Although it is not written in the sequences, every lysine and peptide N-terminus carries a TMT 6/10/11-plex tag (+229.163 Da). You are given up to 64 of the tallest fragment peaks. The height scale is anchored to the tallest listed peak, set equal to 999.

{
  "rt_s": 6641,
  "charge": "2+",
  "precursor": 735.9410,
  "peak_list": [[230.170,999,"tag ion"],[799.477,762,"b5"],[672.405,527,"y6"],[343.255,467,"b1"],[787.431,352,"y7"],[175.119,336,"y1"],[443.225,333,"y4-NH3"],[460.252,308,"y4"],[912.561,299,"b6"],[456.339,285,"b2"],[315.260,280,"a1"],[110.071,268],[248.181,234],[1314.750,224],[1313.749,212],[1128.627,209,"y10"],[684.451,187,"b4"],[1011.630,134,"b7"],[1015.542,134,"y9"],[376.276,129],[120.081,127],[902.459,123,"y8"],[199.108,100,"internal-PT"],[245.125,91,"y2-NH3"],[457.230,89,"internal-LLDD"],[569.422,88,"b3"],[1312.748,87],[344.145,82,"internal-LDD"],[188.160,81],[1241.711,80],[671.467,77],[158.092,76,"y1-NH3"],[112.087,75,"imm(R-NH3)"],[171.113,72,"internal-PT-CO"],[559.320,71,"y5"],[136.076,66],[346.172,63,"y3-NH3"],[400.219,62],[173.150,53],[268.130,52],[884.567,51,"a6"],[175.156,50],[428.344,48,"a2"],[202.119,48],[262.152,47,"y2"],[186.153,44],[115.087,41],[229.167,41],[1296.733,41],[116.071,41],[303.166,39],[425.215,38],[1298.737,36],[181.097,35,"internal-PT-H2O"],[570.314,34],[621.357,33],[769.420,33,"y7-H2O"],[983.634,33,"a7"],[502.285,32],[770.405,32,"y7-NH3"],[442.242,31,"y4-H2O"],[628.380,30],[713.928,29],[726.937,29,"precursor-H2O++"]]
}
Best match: LLLDDLVPTSR (prob. 0.99)
Mods: only the fixed ones; Formula: C63[13C]4H116N15[15N]O20; Monoisotopic mass: 1469.8656 Da; Intensity explained: 75%; Bonds covered: 9 of 10; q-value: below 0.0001; Species: Homo sapiens; Precursor neutral mass: 1469.867 Da

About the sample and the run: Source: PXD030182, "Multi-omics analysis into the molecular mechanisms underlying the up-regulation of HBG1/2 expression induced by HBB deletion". This one is from Homo sapiens. The sample: strain: HUDEP2; material: cells; mixed conditions: wild type and HBB knockout. Digestion enzyme: trypsin. MS/MS on LTQ Orbitrap, fragmentation by HCD.